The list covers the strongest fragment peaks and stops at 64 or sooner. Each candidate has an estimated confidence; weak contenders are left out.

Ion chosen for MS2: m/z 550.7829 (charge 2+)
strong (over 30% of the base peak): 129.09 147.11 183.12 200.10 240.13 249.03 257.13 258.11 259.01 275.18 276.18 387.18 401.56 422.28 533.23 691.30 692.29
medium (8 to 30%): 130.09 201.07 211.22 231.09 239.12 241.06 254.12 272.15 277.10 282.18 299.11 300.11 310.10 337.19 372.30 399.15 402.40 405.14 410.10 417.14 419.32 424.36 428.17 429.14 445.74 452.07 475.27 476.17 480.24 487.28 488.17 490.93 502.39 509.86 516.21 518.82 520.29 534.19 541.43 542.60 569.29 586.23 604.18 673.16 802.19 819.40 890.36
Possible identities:
1. [-17.0265]-QVAQSEAEKK 99%
Chemical formula: C46H77N13O18 | Monoisotopic mass: 1099.5510 Da | Precursor error: +0.3 ppm | Explained intensity: 35% | Bond coverage: 7 of 9 | Species: Rattus norvegicus | Observed mass: 1099.551 Da | Residues whose order the peaks leave open: Q1-V2, A7-E8
Annotated peaks: y1-H2O 129.09, y1 147.11, a2 183.12, b2 211.22, a3 254.12, y2-H2O 257.13, y2 275.18, b3 282.18, b4 410.10, y8^2 445.74, y4 475.27, b5-NH3 480.24, y5 604.18, y6 691.30, y6 M+1 692.29, y7 819.40, y8 890.36

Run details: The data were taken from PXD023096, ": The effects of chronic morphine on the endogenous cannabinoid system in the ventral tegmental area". Taxon: Rattus norvegicus. Experimental condition: strain: Sprague Dawley; material: ventral tegmental area tissue; extract: RIPA lysate, SDS-PAGE in-gel trypsin digest. Recorded on Orbitrap Fusion Lumos. MS2 resolution: low (0.5 m/z tolerance).